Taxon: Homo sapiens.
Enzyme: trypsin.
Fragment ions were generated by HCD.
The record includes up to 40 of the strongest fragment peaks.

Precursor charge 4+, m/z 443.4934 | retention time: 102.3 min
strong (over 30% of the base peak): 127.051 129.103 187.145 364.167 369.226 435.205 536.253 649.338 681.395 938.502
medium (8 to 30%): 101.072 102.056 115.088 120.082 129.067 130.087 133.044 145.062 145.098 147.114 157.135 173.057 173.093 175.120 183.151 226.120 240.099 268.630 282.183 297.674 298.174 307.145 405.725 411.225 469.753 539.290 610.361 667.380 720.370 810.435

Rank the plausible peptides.
#1 GDVKPLAEQIAITAGC(+57.02)K: confident

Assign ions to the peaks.
147.114 -> y1 +K | 307.145 -> y2 +C(+57.02) | 364.167 -> y3 +G | 435.205 -> y4 +A | 536.253 -> y5 +T | 268.630 -> y5(2+) | 649.338 -> y6 +I | 720.370 -> y7 +A | 173.057 -> b2 +GD | 610.361 -> b6 | 681.395 -> b7 +A | 810.435 -> b8 +E | 405.725 -> b8(2+) | 938.502 -> b9 +Q | 469.753 -> b9(2+) | 129.103 -> y1-H2O | 130.087 -> y1-NH3 | 145.062 -> a2 | 129.067 -> int AG | 145.098 -> int TA-CO | 173.093 -> int TA | 282.183 -> int PLA | 411.225 -> int PLAE | 101.072 -> imm. Q | 102.056 -> imm. E | 133.044 -> imm. C(cam)